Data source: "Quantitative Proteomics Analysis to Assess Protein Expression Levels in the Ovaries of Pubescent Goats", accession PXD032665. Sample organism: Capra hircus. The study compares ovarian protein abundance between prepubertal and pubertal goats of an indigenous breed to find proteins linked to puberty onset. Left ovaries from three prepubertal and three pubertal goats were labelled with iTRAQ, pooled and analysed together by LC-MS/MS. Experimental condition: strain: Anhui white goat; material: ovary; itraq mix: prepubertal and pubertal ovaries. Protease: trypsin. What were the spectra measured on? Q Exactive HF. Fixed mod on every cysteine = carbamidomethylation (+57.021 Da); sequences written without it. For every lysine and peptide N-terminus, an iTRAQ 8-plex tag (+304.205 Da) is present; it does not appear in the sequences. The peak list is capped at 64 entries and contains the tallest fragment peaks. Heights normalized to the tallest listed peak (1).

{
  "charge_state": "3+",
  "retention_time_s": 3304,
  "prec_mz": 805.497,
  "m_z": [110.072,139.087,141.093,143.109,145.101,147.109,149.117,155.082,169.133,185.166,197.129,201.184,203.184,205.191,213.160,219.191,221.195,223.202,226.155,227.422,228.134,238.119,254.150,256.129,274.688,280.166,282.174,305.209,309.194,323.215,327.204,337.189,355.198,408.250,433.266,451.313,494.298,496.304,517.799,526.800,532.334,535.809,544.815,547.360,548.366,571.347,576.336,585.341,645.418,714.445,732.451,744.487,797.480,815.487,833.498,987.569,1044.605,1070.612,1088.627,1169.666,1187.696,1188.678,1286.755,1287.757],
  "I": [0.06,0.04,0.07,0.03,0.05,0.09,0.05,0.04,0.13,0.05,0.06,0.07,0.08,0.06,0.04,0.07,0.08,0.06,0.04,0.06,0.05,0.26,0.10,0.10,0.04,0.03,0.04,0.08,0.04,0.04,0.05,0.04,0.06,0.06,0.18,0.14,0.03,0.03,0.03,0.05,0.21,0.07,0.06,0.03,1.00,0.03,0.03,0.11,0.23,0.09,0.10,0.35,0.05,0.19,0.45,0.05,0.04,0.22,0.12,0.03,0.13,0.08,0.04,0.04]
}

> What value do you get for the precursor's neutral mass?
The m/z less the proton mass (1.00728), all multiplied by 3, is 2413.469 Da.

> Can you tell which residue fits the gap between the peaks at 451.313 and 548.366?
Measured gap 97.053 versus residue mass 97.053: a match to proline (P).

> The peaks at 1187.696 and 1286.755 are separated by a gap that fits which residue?
The spacing of 99.059 matches valine (V), whose residue mass is 99.068.

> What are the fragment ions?
451.313 = y1 +K | 548.366 = y2 +P | 274.688 = y2 2+ | 744.487 = y4 +PV | 433.266 = b1 +Q | 532.334 = b2 +V | 645.418 = b3 +L | 732.451 = b4 +S | 833.498 = b5 +T | 987.569 = b7 +PG | 1088.627 = b8 +T | 1187.696 = b9 +V | 1286.755 = b10 +V | 714.445 = b4-H2O | 815.487 = b5-H2O | 1070.612 = b8-H2O | 1169.666 = b9-H2O | 155.082 = internal PG | 169.133 = internal PV-CO | 185.166 = internal VL-CO | 197.129 = internal PV | 213.160 = internal VL | 238.119 = internal TPG-H2O | 256.129 = internal TPG | 355.198 = internal PGTV | 305.209 = whole tag | 1287.757 = b10 M+1

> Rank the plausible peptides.
QVLSTPGTVVLGTIPVPK [0.99]

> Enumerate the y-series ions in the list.
y1, y2 and y4.

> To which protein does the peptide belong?
Nucleoside-triphosphatase, cancer-related (A0A8C2SJJ3), residues 143 to 160; number of other genes with the same peptide: 3.

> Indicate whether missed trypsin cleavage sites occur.
No.